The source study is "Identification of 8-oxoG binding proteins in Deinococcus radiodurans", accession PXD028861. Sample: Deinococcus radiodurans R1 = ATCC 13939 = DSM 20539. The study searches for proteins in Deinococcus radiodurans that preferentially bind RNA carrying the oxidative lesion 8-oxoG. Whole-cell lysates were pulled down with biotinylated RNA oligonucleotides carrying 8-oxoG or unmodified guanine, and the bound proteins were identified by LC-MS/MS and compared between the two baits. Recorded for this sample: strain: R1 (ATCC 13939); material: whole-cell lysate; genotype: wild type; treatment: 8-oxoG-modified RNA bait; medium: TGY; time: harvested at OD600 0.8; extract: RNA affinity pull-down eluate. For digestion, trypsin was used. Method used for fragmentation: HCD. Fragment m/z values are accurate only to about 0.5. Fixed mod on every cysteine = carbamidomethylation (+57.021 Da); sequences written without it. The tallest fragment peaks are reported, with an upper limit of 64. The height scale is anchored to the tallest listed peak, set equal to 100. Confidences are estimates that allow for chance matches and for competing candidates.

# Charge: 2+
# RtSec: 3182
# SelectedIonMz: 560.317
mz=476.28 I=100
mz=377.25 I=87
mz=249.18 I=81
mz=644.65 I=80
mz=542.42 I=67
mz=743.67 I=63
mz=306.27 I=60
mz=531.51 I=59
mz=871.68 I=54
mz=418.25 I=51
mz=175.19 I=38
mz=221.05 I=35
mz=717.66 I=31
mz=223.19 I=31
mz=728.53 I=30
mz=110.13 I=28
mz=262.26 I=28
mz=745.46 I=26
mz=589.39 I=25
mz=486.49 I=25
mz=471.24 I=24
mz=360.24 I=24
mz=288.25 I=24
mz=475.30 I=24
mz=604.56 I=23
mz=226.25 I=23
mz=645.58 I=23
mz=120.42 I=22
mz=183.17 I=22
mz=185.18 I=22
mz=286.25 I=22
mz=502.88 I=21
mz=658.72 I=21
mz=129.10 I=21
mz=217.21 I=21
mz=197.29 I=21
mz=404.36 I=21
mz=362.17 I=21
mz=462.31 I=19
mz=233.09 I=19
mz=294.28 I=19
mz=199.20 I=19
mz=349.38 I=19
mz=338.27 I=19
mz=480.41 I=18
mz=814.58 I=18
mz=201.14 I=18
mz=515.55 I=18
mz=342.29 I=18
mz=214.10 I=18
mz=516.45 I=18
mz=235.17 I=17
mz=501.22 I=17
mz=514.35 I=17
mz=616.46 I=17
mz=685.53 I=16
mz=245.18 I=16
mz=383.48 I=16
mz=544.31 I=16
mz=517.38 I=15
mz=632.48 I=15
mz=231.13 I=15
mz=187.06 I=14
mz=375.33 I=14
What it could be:
#1 [-17.0265]-QHGAVILGVSR - high, 99%
PTMs: cyclisation to pyroglutamate on the N-terminus; Chemical formula: C49H82N16O14; Explained intensity: 50%; Cleavages seen: 8 of 10; Source protein: thioredoxin-dependent peroxiredoxin (DR_0846, Q9RW23); Protein positions: 75-85; Species: Deinococcus radiodurans; Residues whose order the peaks leave open: Q1-H2, G8-V9
Marked peaks: {"H immonium": 110.13, "y1": 175.19, "a2": 221.05, "b2-H2O": 231.13, "y2-NH3": 245.18, "b2": 249.18, "y2": 262.26, "b3-H2O": 288.25, "b3": 306.27, "b4-NH3": 360.24, "b4": 377.25, "y4": 418.25, "b5": 476.28, "y5-NH3": 514.35, "y5": 531.51, "b6": 589.39, "y6": 644.65, "y6 13C": 645.58, "y7": 743.67, "y8": 814.58, "y9": 871.68}